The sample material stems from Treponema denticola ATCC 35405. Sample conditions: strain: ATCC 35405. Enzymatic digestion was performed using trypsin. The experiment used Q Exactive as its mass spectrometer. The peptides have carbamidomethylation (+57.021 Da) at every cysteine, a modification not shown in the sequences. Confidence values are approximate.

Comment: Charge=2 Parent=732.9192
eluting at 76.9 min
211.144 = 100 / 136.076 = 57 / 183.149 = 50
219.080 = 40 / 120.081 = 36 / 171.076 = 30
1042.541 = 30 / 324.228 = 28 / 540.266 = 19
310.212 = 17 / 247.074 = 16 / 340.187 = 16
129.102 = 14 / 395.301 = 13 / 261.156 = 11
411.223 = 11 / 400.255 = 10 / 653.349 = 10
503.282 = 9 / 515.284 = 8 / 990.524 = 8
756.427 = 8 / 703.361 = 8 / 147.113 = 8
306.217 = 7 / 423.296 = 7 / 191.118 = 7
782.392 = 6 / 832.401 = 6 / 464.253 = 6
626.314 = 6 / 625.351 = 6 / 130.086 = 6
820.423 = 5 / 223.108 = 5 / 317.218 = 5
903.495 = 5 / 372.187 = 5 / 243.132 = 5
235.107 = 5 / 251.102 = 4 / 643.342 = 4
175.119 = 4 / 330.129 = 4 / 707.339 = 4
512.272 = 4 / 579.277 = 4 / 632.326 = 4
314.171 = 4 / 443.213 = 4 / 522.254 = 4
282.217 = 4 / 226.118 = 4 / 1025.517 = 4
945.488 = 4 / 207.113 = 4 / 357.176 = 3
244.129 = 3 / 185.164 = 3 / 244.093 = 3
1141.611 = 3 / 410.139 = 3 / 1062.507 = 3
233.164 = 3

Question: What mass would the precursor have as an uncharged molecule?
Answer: 1463.824 Da; that is (m/z − 1.00728) times 2.

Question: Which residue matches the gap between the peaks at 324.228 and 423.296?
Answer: A residue mass of 99.068, that of valine (V), matches the observed gap of 99.068.

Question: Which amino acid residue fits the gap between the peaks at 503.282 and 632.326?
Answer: With a residue mass of 129.043, glutamate (E) matches the gap of 129.044.

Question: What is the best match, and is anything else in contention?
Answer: LPLVPLEAELENK
How sure: near certain, 99%
Alternatives: none close

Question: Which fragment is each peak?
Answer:
211.14	b2
183.15	a2
1042.54	y9
324.23	b3
540.27	internal-PLEAE
310.21	internal-PLV
340.19	internal-PLE
129.10	y1-H2O
395.30	a4
261.16	y2
411.22	internal-PLEA
653.35	internal-PLEAEL
503.28	y4
703.36	y6
147.11	y1
306.22	b3-H2O
423.30	b4
832.40	y7
130.09	y1-NH3
372.19	y3-H2O
330.13	internal-EAE
632.33	y5
314.17	internal-LEA
443.21	internal-LEAE
1025.52	y9-NH3
945.49	y8
357.18	internal-LEN
244.13	y2-NH3
1141.61	y10
Another precursor seems to contribute: DMYSFLQDM(ox)GLK/2 at m/z 732.33, with b2 247.07, y3 317.22, b3 410.14, y4 464.25, y5 579.28, y6 707.34, y7 820.42